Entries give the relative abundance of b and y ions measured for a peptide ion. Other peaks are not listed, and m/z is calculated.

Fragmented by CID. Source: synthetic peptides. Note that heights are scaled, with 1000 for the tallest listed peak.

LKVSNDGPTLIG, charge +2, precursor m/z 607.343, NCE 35
m=189.1234 h=60 = y2 | m=242.1863 h=80 = b2 | m=302.2074 h=20 = y3 | m=341.2547 h=20 = b3 | m=428.2867 h=40 = b4 |
m=456.7429 h=50 = b9++ | m=500.3079 h=50 = y5 | m=513.2849 h=340 = b10++ | m=542.3297 h=50 = b5 | m=550.8010 h=20 = y11++ |
m=557.3293 h=100 = y6 | m=569.8270 h=1000 = b11++ | m=657.3566 h=120 = b6 | m=672.3563 h=40 = y7 | m=714.3781 h=30 = b7 |
m=786.3992 h=40 = y8 | m=873.4312 h=40 = y9 | m=912.4785 h=120 = b9 | m=972.4996 h=120 = y10 | m=1025.5626 h=530 = b10

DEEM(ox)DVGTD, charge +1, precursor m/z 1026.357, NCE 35
m=374.1194 h=50 = b3 | m=506.2093 h=10 = y5 | m=521.1548 h=40 = b4 | m=636.1818 h=130 = b5 | m=653.2447 h=60 = y6 |
m=735.2502 h=1000 = b6 | m=782.2873 h=50 = y7 | m=792.2716 h=190 = b7 | m=893.3193 h=620 = b8 | m=911.3299 h=20 = y8

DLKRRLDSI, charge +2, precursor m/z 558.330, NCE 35
m=334.1609 h=10 = y3 | m=335.2114 h=30 = b5++ | m=391.7534 h=200 = b6++ | m=444.2747 h=180 = y7++ | m=449.2669 h=1000 = b7++ |
m=492.7829 h=80 = b8++ | m=500.8167 h=840 = y8++ | m=513.3143 h=10 = b4 | m=603.3461 h=20 = y5

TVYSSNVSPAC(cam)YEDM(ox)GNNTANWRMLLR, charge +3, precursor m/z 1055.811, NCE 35
m=637.8430 h=20 = y10++ | m=652.2937 h=10 = b6 | m=723.3751 h=20 = y12++ | m=751.3621 h=100 = b7 | m=796.8928 h=30 = y13++ |
m=838.3941 h=40 = b8 | m=854.4063 h=30 = y14++ | m=918.9276 h=20 = y15++ | m=935.4469 h=40 = b9 | m=1000.4593 h=30 = y16++ |
m=1080.4746 h=30 = y17++ | m=1164.5195 h=450 = y19++ | m=1166.5146 h=50 = b11 | m=1208.0355 h=1000 = y20++ | m=1257.5698 h=160 = y21++ |
m=1314.5912 h=110 = y22++ | m=1358.1073 h=20 = y23++ | m=1401.6233 h=150 = y24++ | m=1483.1549 h=160 = y25++ | m=1496.1571 h=10 = b26++

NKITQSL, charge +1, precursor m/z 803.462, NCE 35
m=243.1452 h=130 = b2 | m=347.1925 h=50 = y3 | m=356.2292 h=610 = b3 | m=448.2402 h=160 = y4 | m=457.2769 h=470 = b4 |
m=561.3243 h=230 = y5 | m=585.3355 h=820 = b5 | m=672.3675 h=1000 = b6 | m=689.4192 h=150 = y6

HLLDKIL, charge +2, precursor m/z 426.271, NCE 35
m=132.1019 h=37 = y1 | m=245.1860 h=183 = y2 | m=251.1503 h=524 = b2 | m=304.1818 h=37 = b5++ | m=357.7416 h=12 = y6++ |
m=360.7238 h=1000 = b6++ | m=364.2343 h=61 = b3 | m=373.2809 h=49 = y3 | m=479.2613 h=134 = b4 | m=488.3079 h=49 = y4 |
m=601.3920 h=415 = y5 | m=607.3562 h=488 = b5 | m=714.4760 h=134 = y6 | m=720.4403 h=98 = b6

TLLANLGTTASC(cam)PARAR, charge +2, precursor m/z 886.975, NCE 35
m=328.2231 h=267 = b3 | m=399.2602 h=100 = b4 | m=402.2572 h=100 = y3 | m=473.2943 h=100 = y4 | m=495.2509 h=300 = y9++ |
m=513.3031 h=233 = b5 | m=545.7747 h=100 = y10++ | m=570.3470 h=367 = y5 | m=574.2855 h=367 = y11++ | m=626.3872 h=333 = b6 |
m=630.8275 h=300 = y12++ | m=683.4086 h=100 = b7 | m=687.8489 h=333 = y13++ | m=723.3676 h=733 = y14++ | m=730.3777 h=433 = y6 |
m=764.4011 h=33 = b15++ | m=779.9095 h=533 = y15++ | m=784.4564 h=67 = b8 | m=799.9196 h=1000 = b16++ | m=817.4097 h=300 = y7 |
m=836.4516 h=333 = y16++ | m=956.5411 h=200 = b10 | m=989.4945 h=400 = y9 | m=1043.5731 h=100 = b11 | m=1090.5422 h=133 = y10 |
m=1147.5637 h=500 = y11 | m=1260.6477 h=200 = y12 | m=1374.6907 h=33 = y13 | m=1445.7278 h=100 = y14 | m=1527.7948 h=400 = b15 |
m=1598.8319 h=767 = b16

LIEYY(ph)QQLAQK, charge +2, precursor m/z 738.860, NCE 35
m=227.1754 h=110 = b2 | m=275.1714 h=140 = y2 | m=346.2085 h=540 = y3 | m=356.2180 h=180 = b3 | m=459.2926 h=290 = y4 |
m=479.7233 h=50 = y7++ | m=519.2813 h=100 = b4 | m=561.2550 h=130 = y8++ | m=587.3511 h=240 = y5 | m=625.7763 h=780 = y9++ |
m=682.3183 h=180 = y10++ | m=715.4097 h=390 = y6 | m=762.3110 h=120 = b5 | m=890.3696 h=90 = b6 | m=958.4394 h=750 = y7 |
m=1018.4282 h=160 = b7 | m=1121.5027 h=1000 = y8 | m=1131.5122 h=340 = b8 | m=1202.5493 h=170 = b9 | m=1250.5453 h=170 = y9 |
m=1330.6079 h=160 = b10

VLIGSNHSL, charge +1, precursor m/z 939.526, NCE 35
m=356.1928 h=150 = y3 | m=383.2653 h=10 = b4 | m=470.2358 h=100 = y4 | m=557.2678 h=60 = y5 | m=584.3402 h=50 = b6 |
m=614.2892 h=460 = y6 | m=721.3992 h=1000 = b7 | m=727.3734 h=630 = y7 | m=808.4312 h=850 = b8 | m=840.4574 h=90 = y8

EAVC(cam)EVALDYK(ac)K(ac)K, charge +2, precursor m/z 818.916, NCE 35
m=300.1554 h=30 = b3 | m=317.2183 h=110 = y2 | m=460.1860 h=60 = b4 | m=487.3239 h=210 = y3 | m=524.8055 h=10 = y8++ |
m=589.2286 h=80 = b5 | m=650.3872 h=350 = y4 | m=660.8107 h=100 = b11++ | m=669.3421 h=190 = y10++ | m=688.2971 h=280 = b6 |
m=718.8763 h=160 = y11++ | m=745.8634 h=40 = b12++ | m=754.3949 h=70 = y12++ | m=759.3342 h=230 = b7 | m=765.4141 h=930 = y5 |
m=872.4182 h=360 = b8 | m=878.4982 h=630 = y6 | m=949.5353 h=1000 = y7 | m=987.4452 h=160 = b9 | m=1048.6038 h=300 = y8 |
m=1150.5085 h=110 = b10 | m=1177.6464 h=160 = y9 | m=1320.6140 h=120 = b11 | m=1337.6770 h=120 = y10 | m=1490.7196 h=150 = b12

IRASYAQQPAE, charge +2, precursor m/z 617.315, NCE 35
m=219.0975 h=40 = y2 | m=270.1924 h=20 = b2 | m=316.1503 h=440 = y3 | m=395.7140 h=10 = b7++ | m=428.2616 h=30 = b4 |
m=444.2089 h=70 = y4 | m=459.7432 h=60 = b8++ | m=508.2696 h=50 = b9++ | m=543.7881 h=300 = b10++ | m=572.2675 h=60 = y5 |
m=591.3250 h=80 = b5 | m=643.3046 h=40 = y6 | m=662.3621 h=70 = b6 | m=790.4206 h=220 = b7 | m=806.3679 h=20 = y7 |
m=918.4792 h=1000 = b8 | m=964.4371 h=30 = y9 | m=1086.5691 h=20 = b10

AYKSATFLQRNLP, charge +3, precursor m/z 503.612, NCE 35
m=235.1077 h=95 = b2 | m=250.1530 h=48 = y4++ | m=311.6634 h=48 = b6++ | m=314.1823 h=190 = y5++ | m=363.2027 h=95 = b3 |
m=370.7243 h=571 = y6++ | m=385.1976 h=524 = b7++ | m=441.7396 h=476 = b8++ | m=444.2585 h=190 = y7++ | m=450.2347 h=143 = b4 |
m=494.7823 h=238 = y8++ | m=499.2987 h=48 = y4 | m=521.2719 h=190 = b5 | m=573.8170 h=48 = y10++ | m=622.3195 h=190 = b6 |
m=627.3573 h=1000 = y5 | m=637.8644 h=333 = y11++ | m=697.3830 h=190 = b12++ | m=719.3961 h=95 = y12++ | m=740.4413 h=95 = y6 |
m=769.3879 h=524 = b7 | m=882.4720 h=238 = b8

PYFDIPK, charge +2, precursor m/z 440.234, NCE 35
m=147.1128 h=40 = y1 | m=244.1656 h=280 = y2 | m=261.1234 h=310 = b2 | m=357.2496 h=430 = y3 | m=408.1918 h=70 = b3 |
m=472.2766 h=70 = y4 | m=523.2188 h=490 = b4 | m=619.3450 h=1000 = y5 | m=636.3028 h=140 = b5 | m=733.3555 h=40 = b6 |
m=782.4083 h=340 = y6